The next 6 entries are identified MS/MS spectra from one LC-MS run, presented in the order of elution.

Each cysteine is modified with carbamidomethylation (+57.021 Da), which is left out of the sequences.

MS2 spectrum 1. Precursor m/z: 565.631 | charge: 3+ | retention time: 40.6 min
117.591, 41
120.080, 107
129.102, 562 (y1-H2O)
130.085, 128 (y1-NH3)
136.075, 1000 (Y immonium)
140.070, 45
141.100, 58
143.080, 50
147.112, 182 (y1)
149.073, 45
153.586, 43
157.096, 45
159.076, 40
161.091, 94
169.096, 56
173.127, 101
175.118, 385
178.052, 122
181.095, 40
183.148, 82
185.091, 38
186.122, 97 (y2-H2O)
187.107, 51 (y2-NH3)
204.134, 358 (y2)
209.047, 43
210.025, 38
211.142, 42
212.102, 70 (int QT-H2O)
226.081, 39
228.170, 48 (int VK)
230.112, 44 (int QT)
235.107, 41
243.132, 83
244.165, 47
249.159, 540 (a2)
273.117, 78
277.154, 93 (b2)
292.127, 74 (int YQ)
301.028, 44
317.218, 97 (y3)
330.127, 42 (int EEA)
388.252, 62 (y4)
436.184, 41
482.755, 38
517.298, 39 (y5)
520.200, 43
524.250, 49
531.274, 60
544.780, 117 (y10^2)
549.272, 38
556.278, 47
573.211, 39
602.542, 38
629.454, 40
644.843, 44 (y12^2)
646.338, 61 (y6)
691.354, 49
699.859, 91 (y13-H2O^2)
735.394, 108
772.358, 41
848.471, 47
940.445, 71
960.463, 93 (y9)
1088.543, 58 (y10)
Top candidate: LYQTVKDAQEEAIGK via the M+2 peak [very strong]

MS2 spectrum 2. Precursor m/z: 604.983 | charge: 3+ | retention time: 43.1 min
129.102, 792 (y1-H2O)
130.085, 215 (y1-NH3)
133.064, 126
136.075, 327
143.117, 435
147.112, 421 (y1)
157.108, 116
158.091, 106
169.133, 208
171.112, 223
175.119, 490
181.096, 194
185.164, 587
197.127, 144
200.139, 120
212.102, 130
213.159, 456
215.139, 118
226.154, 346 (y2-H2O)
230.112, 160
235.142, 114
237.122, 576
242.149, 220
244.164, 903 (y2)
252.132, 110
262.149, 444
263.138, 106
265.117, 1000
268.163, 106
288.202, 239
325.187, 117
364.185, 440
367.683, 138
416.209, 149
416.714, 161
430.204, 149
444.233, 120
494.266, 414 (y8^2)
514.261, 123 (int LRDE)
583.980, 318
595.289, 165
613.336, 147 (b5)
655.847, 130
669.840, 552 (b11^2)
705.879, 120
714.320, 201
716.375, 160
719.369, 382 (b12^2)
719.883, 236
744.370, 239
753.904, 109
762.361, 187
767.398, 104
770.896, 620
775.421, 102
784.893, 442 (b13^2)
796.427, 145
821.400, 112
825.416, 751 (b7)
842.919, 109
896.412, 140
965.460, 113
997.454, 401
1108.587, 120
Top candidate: RQQLSPDLRDEVMPK via the M+1 peak [strong]

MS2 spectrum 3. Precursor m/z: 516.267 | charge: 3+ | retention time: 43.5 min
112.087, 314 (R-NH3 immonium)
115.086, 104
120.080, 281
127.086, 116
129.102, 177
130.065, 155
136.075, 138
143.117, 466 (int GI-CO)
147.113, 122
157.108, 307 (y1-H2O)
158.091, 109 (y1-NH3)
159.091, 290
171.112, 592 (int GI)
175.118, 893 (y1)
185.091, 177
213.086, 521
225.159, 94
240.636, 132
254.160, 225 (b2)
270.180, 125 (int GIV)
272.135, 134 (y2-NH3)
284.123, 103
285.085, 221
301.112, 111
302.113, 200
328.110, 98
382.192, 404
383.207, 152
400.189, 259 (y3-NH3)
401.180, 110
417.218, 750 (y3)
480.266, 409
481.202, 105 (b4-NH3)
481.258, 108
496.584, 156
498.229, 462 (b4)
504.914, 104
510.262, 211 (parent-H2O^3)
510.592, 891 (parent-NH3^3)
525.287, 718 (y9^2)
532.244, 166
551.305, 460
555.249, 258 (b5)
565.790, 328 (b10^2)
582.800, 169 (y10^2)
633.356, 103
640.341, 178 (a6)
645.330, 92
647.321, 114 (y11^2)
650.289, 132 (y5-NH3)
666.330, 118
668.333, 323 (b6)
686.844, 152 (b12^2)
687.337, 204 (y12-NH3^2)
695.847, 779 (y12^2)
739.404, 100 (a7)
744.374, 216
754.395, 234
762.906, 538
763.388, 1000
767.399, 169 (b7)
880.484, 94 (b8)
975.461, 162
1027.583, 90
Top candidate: RPEDGIVLIDQNR + a sodium ion in place of a proton (+21.982 Da) (site open) [strong]

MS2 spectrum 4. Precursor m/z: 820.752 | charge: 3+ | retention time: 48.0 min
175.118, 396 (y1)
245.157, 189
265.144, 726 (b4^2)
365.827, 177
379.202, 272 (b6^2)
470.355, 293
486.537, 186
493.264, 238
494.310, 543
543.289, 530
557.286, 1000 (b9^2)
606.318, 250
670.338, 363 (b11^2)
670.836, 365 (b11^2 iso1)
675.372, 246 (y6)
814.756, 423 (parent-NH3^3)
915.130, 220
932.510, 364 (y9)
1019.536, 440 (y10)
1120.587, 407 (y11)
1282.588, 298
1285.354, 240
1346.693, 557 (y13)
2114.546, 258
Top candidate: RRTDVEINEPETSGTVLSNVSR via the M+1 peak [strong]

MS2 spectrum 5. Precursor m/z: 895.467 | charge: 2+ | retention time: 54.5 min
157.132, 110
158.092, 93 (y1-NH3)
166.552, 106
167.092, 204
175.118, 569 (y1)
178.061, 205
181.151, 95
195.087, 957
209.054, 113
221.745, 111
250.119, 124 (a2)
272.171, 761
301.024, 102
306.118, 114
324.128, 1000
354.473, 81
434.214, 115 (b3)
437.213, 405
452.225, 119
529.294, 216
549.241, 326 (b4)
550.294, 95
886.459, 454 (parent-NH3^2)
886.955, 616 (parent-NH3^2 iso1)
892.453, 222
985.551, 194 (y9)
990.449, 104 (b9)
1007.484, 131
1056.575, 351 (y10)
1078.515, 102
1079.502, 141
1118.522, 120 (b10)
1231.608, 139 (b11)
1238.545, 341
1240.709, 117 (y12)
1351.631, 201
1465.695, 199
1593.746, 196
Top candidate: NYRDAIAGEQIIAQAR via the M+1 peak [very strong]

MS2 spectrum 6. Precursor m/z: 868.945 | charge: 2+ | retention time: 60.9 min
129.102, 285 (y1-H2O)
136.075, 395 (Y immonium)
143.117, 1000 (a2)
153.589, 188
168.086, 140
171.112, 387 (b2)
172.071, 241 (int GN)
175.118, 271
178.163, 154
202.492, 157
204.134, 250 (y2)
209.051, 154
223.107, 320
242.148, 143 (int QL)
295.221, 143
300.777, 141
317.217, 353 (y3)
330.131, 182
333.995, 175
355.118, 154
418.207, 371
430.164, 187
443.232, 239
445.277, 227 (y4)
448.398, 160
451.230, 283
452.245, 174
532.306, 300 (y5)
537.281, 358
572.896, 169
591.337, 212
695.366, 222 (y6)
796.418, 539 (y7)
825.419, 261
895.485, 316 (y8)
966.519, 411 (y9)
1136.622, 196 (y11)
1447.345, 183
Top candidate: AVGNEEGLAVTYSQLGK via the M+1 peak [very strong]

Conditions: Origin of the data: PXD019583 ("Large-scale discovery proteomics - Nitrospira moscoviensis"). Sample: Nitrospira moscoviensis. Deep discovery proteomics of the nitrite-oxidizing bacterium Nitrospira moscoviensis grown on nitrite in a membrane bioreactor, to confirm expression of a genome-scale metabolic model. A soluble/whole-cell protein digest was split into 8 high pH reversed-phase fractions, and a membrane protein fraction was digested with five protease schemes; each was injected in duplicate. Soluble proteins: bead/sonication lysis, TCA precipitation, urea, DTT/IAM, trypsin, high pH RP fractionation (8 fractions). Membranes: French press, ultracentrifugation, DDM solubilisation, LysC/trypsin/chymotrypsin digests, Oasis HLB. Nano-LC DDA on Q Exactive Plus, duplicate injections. The sample: run type: fraction series; strain: M-1; genome: NZ_CP011801.1; material: cells; medium: NOB mineral salts medium with nitrite; setting: membrane bioreactor, steady state; extract: soluble protein fraction, high pH reversed-phase fractionated; fraction: high pH fraction 3. Proteolytic enzyme: trypsin.